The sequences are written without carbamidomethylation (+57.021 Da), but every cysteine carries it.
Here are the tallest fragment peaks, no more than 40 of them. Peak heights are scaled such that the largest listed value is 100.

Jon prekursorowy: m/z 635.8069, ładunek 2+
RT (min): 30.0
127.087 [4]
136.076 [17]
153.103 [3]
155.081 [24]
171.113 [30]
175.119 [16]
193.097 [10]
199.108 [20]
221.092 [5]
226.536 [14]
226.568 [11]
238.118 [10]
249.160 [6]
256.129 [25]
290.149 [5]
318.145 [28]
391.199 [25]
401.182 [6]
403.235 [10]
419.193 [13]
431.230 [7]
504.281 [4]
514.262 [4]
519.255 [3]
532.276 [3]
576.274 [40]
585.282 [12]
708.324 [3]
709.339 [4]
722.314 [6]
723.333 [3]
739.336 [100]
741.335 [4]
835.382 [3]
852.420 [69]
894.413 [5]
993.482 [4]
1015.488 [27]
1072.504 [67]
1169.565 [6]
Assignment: TPGYIYGNTER
Confidence: 99%
Error: +0.2 ppm; Share of listed intensity explained: 89%; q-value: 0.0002; Protein match: Beta-mannosidase A (FOMPIDRAFT_63334, S8F5T1); Position in protein: 542-552
Marked peaks: 127.087 int. PG-CO | 136.076 imm. Y | 155.081 int. PG | 171.113 a2 | 175.119 y1 | 193.097 int. GY-CO | 199.108 b2 | 221.092 int. GY | 238.118 b3-H2O | 256.129 b3 | 318.145 int. PGY | 391.199 a4 | 401.182 b4-H2O | 419.193 b4 | 431.230 int. PGYI | 504.281 a5 | 514.262 b5-H2O | 519.255 y4 | 532.276 b5 | 576.274 y5 | 585.282 y10^2+ | 722.314 y6-NH3 | 739.336 y6 | 852.420 y7 | 1015.488 y8 | 1072.504 y9 | 1169.565 y10

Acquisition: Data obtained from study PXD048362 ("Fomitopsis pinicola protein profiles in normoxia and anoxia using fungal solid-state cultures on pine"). Organism(s): Fomitopsis pinicola. The protease here was trypsin. Analysis was carried out on Orbitrap Exploris 480.